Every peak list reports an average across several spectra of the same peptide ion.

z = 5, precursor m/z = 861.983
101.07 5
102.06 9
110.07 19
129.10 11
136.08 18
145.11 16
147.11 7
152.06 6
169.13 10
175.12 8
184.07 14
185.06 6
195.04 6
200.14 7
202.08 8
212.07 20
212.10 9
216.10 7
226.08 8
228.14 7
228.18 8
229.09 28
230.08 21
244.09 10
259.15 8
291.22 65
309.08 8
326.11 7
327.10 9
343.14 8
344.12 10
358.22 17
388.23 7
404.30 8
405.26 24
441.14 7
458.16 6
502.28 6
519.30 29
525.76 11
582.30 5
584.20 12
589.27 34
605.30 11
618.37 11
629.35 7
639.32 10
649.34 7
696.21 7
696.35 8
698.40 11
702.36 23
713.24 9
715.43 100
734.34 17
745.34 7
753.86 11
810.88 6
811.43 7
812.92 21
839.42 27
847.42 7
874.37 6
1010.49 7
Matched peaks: 291.22: y1 +K[+144.1021] | 405.26: y2 +N | 519.30: y3 +N | 618.37: y4 +V | 715.43: y5 +P | 358.22: y5 2+ | 589.27: b4 | 702.36: b5 +I | 839.42: b6 +H | 525.76: b8 2+ +PN | 582.30: b9 2+ +I | 639.32: b10 2+ +N | 696.35: b11 2+ +N | 753.86: b12 2+ +D | 810.88: b13 2+ +N | 388.23: y2-NH3 | 502.28: y3-NH3 | 698.40: y5-NH3 | 811.43: a6 | 184.07: int. NS-H2O | 200.14: int. NI-CO | 202.08: int. NS | 212.10: int. PN | 216.10: int. NE-CO | 226.08: int. NE-H2O | 228.14: int. NI | 229.09: int. NN | 230.08: int. ND | 244.09: int. NE | 344.12: int. NND | 458.16: int. NNDN | 101.07: immonium Q | 102.06: immonium E | 110.07: immonium H | 145.11: cleaved tag
Matches: {"[+144.1021]-QNSDIHPNINNDNNDNNENNDNNENNDNNIPVNNK[+144.1021]": "90%"}

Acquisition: The origin of the sample is Plasmodium falciparum. Ions fragmented via HCD.